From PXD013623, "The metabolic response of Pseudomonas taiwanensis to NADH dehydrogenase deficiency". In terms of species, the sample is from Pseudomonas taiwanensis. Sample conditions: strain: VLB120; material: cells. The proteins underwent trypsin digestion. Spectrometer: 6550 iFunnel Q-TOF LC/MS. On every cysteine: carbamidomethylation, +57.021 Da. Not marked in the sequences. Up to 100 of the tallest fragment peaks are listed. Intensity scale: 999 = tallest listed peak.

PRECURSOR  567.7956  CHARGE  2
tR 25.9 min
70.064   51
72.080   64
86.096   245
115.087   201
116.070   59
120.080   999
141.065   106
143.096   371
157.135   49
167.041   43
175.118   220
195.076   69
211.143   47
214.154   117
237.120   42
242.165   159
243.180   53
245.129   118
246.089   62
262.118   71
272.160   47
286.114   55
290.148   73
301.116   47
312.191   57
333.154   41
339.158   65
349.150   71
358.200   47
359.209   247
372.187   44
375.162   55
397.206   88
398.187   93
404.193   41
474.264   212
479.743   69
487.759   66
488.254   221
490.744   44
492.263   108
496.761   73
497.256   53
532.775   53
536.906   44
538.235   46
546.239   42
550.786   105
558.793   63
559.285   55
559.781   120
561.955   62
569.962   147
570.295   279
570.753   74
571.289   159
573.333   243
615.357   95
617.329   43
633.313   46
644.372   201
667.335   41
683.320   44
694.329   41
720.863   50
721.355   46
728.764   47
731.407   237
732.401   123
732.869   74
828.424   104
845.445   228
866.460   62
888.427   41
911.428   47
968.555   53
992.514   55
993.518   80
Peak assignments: y1 at 175.12, y4 at 474.26, y5 at 573.33, y6 at 644.37, y7 at 731.41, y8 at 845.45, y9 at 992.51, y9^2+ at 496.76, b3 at 290.15, b4 at 404.19, y8-NH3 at 828.42, y9-H2O^2+ at 487.76, y9-NH3^2+ at 488.25, a2 at 115.09, precursor-H2O^2+ at 558.79, precursor-NH3^2+ at 559.29, internal FN at 262.12, internal AFN at 333.15, internal FNS at 349.15, internal NSAV at 372.19, imm V at 72.08, imm L/I at 86.10, imm F at 120.08
Assignment: AAFNSAVDALR [secure, 99%]
Modified residues: none
Calculated mass: 1133.5829 Da
Intensity explained: 46%
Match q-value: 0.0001
Source protein: alcohol dehydrogenase (adhP, A0ABR6V3V1)
Location: 240-250
Measured neutral mass: 1133.577 Da